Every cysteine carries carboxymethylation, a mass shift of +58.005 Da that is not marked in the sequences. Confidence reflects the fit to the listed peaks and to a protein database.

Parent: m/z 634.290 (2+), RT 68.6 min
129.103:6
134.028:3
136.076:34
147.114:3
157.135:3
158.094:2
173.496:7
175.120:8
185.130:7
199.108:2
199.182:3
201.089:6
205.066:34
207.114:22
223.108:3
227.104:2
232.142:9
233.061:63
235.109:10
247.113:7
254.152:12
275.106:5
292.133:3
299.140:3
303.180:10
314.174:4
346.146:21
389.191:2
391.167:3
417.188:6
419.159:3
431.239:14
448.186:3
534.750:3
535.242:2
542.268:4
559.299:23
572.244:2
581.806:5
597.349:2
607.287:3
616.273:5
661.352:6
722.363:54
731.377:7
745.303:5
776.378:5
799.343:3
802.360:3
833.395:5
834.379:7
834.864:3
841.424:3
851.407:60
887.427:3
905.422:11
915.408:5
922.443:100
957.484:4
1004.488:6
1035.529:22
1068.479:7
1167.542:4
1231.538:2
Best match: ACIAEYQQAGR [near certain, 99%]
Modifications: only the fixed ones
Chemical formula: C52H82N16O19S
Monoisotopic mass: 1266.5663 Da
Backbone bonds with an ion: 9 of 10
From protein: Bifunctional ligase/repressor BirA (birA, P06709)
Order not fixed by the main ion series: A1-C2
Labelled peaks:
Y immonium 136.076
int(IA-28) 157.135
y1-17 158.094
y1 175.120
int(IA) 185.130
int(AE) 201.089
a2 205.066
y2 232.142
b2 233.061
int(CI-28) 247.113
int(CI) 275.106
int(YQ) 292.133
y3 303.180
int(IAE) 314.174
b3 346.146
a4 389.191
b4 417.188
y4 431.239
y5-17 542.268
y5 559.299
y6 722.363
y7-18 833.395
y7-17 834.379
y7 851.407
y8-17 905.422
y8 922.443
y9 1035.529

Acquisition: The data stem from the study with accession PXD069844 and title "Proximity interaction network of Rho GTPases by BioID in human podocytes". The sample was prepared from Homo sapiens. Recorded for this sample: material: immortalized podocytes, streptavidin pulldown; treatment: BioID bait Rac1; genotype: wild type. Proteins were digested with trypsin. Spectrometer: Orbitrap Fusion.